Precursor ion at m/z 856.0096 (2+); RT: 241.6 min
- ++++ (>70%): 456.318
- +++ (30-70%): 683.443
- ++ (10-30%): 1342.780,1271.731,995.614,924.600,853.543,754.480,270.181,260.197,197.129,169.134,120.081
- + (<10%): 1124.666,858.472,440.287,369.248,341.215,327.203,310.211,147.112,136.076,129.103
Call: GVIVAFEAAVAGGIPVIK - 99%
Modifications: none | Chemical formula: C81H135N19O21 | Calculated mass: 1710.0080 Da | Precursor mass error: -2.0 ppm | Explained intensity: 97% | Backbone bonds with an ion: 12 of 17 | Taxon: Pseudomonas putida | Observed mass: 1710.005 Da | Stretches of unproven order: G1-I3, G12-I14, P15-V16
Peak assignments: y4 456.318, y7 683.443, b3 270.181, y8 754.480, y2 260.197, y13 1271.731, y9 853.543, int. PV 197.129, y11 995.614, y10 924.600, int. PV-28 169.134, Imm-F 120.081, y14 1342.780, b9 858.472, y12 1124.666, a2 129.103, b5 440.287, int. IPV 310.211, b4 369.248, y1 147.112

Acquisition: Sample: Pseudomonas putida KT2440. Protease for the digest: trypsin. For these measurements the instrument was LTQ Orbitrap XL.